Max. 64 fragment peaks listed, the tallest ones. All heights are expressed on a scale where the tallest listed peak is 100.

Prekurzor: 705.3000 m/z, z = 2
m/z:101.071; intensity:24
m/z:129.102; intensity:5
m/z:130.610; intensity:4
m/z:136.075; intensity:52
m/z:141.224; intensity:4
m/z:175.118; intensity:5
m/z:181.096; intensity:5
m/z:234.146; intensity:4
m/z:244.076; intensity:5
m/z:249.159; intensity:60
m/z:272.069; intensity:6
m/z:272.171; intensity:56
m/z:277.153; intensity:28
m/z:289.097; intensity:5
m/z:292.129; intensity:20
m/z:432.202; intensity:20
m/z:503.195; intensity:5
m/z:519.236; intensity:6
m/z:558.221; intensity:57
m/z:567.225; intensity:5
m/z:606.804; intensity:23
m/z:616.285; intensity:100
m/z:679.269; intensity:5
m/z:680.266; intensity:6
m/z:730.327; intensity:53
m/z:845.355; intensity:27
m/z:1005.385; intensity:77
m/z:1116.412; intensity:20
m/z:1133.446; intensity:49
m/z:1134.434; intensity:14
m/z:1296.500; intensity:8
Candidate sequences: {"IYQC[Carbamidomethyl]DNPSC[Carbamidomethyl]PR": "secure, 99%"}
PTMs: carbamidomethylation on C4 and carbamidomethylation on C9; Precursor mass error: -0.7 ppm; Cleavages seen: 10 of 10; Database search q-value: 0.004; Precursor neutral mass: 1408.585 Da; Order not fixed by the main ion series: none
Peak labels: 101.071 = immonium Q, 136.075 = immonium Y, 175.118 = y1, 249.159 = a2, 272.171 = y2, 277.153 = b2, 289.097 = int. QC[Carbamidomethyl], 292.129 = int. YQ, 432.202 = y3, 503.195 = y8^2, 519.236 = y4, 558.221 = y9-H2O^2, 567.225 = y9^2, 616.285 = y5, 680.266 = b5, 730.327 = y6, 845.355 = y7, 1005.385 = y8, 1116.412 = y9-NH3, 1133.446 = y9, 1296.500 = y10

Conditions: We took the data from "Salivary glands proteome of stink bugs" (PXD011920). Comparative proteomics of salivary glands from two phytophagous stink bugs, the invasive brown marmorated stink bug and the native southern green stink bug, to characterise salivary proteins potentially involved in plant-insect interactions. Salivary glands were dissected from mature females of each species and analysed by LC-MS/MS. Conditions of this sample: material: salivary glands (mature females); extract: soluble protein, trypsin digest. The enzyme used for digestion was trypsin. The spectra were recorded on Q Exactive Plus.